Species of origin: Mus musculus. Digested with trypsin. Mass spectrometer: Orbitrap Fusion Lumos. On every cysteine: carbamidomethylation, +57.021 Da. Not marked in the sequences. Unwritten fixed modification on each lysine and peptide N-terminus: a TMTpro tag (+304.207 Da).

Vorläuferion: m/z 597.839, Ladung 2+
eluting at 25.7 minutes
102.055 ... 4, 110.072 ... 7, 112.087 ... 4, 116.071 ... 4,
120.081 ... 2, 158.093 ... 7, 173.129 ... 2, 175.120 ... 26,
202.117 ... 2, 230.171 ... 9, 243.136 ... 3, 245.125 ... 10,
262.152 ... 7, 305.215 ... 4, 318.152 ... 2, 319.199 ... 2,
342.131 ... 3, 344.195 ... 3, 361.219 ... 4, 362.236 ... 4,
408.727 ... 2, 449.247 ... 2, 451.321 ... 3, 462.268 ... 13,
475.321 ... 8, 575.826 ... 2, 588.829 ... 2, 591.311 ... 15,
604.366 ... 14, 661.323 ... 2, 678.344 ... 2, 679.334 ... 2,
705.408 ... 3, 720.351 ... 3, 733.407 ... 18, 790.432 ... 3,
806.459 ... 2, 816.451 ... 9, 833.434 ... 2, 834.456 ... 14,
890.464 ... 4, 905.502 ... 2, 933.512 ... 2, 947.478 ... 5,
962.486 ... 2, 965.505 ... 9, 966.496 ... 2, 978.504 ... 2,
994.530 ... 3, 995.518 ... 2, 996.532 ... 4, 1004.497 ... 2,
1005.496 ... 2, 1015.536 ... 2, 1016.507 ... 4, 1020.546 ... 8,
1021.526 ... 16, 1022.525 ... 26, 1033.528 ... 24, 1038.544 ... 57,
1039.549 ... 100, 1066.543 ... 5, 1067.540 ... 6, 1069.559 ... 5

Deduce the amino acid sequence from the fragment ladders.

Taking the precursor at m/z 597.839 with its charge of 2+, we get a neutral mass of 1193.663 Da.

y ladder, starting at 19.018 for water plus a proton, read from the C-terminus:
y1 175.120: +156.102 = R
y2 262.152: +87.032 = S
y3 361.219: +99.067 = V
y4 462.268: +101.049 = T
y5 591.311: +129.043 = E
y6 720.351: +129.040 = E
y7 833.434: +113.083 = L/I
Remainder from the last y ion to MH+: 361.24 = G with the terminal +304.21

b ions, from the N-terminus, starting at a proton (1.007):
b1 362.236: +361.229 = G with the terminal +304.21
b2 475.321: +113.085 = L/I
b3 604.366: +129.045 = E
b4 733.407: +129.041 = E
b5 834.456: +101.049 = T
b6 933.512: +99.056 = V
b7 1020.546: +87.034 = S
End of the b ladder to MH+ - H2O: 156.11 = R

Peptide matched to the spectrum: GLEETVSR, computed mass 1193.658 Da. The masses do not tell L from I, so that choice is not read from the ladders.

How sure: 0.99
Explained peaks:
175.120,y1
262.152,y2
361.219,y3
462.268,y4
591.311,y5
720.351,y6
833.434,y7
362.236,b1
475.321,b2
604.366,b3
733.407,b4
834.456,b5
933.512,b6
1020.546,b7
158.093,y1-NH3
245.125,y2-NH3
344.195,y3-NH3
816.451,b5-H2O
705.408,a4
806.459,a5
588.829,p-H2O++
102.055,imm. E
112.087,imm. R-NH3
305.215,tag ion